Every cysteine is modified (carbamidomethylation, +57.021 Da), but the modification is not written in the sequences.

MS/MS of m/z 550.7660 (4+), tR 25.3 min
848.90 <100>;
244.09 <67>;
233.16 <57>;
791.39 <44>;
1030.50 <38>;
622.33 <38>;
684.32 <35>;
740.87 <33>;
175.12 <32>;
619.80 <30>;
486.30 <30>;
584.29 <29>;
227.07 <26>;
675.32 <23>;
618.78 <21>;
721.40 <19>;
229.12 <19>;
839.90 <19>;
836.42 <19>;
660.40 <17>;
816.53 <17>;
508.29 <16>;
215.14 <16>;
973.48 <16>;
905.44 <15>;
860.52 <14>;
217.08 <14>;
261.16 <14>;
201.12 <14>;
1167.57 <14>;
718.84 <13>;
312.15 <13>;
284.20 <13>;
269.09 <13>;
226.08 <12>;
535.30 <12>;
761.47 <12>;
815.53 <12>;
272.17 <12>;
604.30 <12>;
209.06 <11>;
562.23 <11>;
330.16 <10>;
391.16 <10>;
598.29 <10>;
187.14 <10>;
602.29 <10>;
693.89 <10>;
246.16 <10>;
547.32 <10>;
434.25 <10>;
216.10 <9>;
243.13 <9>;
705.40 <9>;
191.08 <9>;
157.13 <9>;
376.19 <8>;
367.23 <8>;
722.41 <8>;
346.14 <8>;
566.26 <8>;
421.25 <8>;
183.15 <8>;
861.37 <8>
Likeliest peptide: DQFLDTLQ[Deamidated]AHGHDVNSFVR (almost certain, 99%)
Modified residues: deamidation on Q8 | Formula: C96H142N28O32 | Precursor error: +0.2 ppm | Protein's organism: Homo sapiens | Precursor neutral mass: 2199.035 Da
Fragment assignments: {"y1": 175.12, "y3": 421.25, "y4": 508.29, "y5": 622.33, "y6": 721.40, "y7": 836.42, "y8": 973.48, "y9": 1030.50, "y10": 1167.57, "y10++": 584.29, "y11++": 619.80, "y12++": 684.32, "y13++": 740.87, "y14++": 791.39, "y15++": 848.90, "y16++": 905.44, "b2": 244.09, "b3": 391.16, "y12-H2O++": 675.32, "y15-H2O++": 839.90, "b2-H2O": 226.08, "b2-NH3": 227.07, "a2": 216.10, "int(TL-CO)": 187.14, "int(LD-CO)": 201.12, "int(TL)": 215.14, "int(DT)": 217.08, "int(LD)": 229.12, "int(FL-CO)": 233.16, "int(LQ[Deamidated])": 243.13, "int(FL)": 261.16, "int(LDT-H2O)": 312.15, "int(LDT)": 330.16, "int(FLD)": 376.19}

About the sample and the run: Biological source: Homo sapiens. Conditions of this sample: run type: fraction series; strain: Jurkat; material: cell lysate; extract: ubiquitinated peptides (COFRADIC enrichment); method: Q Exactive. Proteins were digested with trypsin. Frag. method: HCD.